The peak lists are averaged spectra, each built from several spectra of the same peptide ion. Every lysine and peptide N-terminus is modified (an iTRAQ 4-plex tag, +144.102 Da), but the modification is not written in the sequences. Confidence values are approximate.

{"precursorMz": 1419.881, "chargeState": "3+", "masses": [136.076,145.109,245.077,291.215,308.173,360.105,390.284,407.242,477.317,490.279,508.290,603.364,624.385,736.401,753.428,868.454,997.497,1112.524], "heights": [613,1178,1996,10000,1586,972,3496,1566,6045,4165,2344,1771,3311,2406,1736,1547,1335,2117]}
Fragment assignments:
291.215: y1
390.284: y2
477.317: y3
624.385: y4
753.428: y5
868.454: y6
997.497: y7
1112.524: y8
308.173: b1
407.242: b2
508.290: b3
736.401: b5
490.279: b3-H2O
603.364: b4-H2O
245.077: int DE
360.105: int DED
136.076: imm Y
145.109: intact tag
Possible identities:
* YVTIDNDDDNDADEDEDEDDDDDDDLDEDEFSVK: 90%
Modifications: only the fixed ones
Theoretical neutral mass: 4256.6200 Da
Cleavages seen: 12 of 33
Stretches of unproven order: I4-D5, N6-L26

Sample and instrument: Taxonomy: Plasmodium falciparum. How were the ions fragmented? By HCD.